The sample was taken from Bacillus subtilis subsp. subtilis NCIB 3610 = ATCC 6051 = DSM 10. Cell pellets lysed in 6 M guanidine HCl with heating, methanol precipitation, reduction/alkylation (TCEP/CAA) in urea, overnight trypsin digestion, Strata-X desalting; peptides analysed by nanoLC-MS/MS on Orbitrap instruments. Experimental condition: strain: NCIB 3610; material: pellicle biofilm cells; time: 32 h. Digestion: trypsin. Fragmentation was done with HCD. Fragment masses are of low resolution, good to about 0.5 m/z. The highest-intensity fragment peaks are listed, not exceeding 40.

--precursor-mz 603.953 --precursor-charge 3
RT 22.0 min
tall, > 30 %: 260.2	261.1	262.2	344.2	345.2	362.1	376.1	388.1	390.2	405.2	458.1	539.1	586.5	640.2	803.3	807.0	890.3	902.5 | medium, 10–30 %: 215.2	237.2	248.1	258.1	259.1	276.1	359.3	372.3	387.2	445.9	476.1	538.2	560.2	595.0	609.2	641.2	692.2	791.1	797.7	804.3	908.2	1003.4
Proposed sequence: VVDGHNNATVYTYNDK 99%
Mods: none
Calculated monoisotopic mass: 1808.8329 Da
Intensity explained: 34%
Backbone bonds with an ion: 7 of 15
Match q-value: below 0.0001
From protein: tRNA nuclease WapA (wapA, Q07833)
Protein positions: 1020-1035
Species: Bacillus subtilis
Neutral mass: 1808.837 Da
Order taken from the database: V1-N6, N7-A8, N14-K16
Peak assignments:
376.1 → y3
539.1 → y4
640.2 → y5
803.3 → y6
902.5 → y7
1003.4 → y8
595.0 → y10²⁺
908.2 → b9
538.2 → y9²⁺ or y14³⁺
641.2 → y5 13C
804.3 → y6 13C